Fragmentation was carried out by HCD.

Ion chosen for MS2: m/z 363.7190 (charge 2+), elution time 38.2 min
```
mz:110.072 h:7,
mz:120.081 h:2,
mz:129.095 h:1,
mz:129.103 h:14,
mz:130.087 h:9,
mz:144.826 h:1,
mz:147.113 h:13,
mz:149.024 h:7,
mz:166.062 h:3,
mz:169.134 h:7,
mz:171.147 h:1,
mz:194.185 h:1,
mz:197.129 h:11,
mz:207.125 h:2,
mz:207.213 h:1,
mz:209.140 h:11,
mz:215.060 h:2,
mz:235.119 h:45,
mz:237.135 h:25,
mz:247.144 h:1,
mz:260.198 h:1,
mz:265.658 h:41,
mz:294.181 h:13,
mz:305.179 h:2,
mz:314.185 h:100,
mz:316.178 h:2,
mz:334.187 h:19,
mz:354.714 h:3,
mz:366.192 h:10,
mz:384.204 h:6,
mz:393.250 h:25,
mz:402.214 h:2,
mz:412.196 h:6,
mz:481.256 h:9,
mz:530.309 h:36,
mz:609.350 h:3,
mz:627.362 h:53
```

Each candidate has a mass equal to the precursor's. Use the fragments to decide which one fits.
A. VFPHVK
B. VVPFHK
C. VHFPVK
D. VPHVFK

Pick D, VPHVFK. Matched b and y ions stand at 5 for A, 3 for B, 6 for C and 9 for D.

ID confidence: firm
Ions assigned: 110.072 [imm(H)], 120.081 [imm(F)], 129.103 [y1-H2O], 130.087 [y1-NH3], 147.113 [y1], 169.134 [a2], 197.129 [b2], 207.125 [PH-CO internal], 209.140 [HV-CO internal], 235.119 [PH internal], 237.135 [HV internal], 247.144 [VF internal], 265.658 [y4++], 294.181 [y2], 314.185 [y5++], 316.178 [b3-H2O], 334.187 [b3], 354.714 [precursor-H2O++], 384.204 [HVF internal], 393.250 [y3], 481.256 [PHVF internal], 530.309 [y4], 627.362 [y5]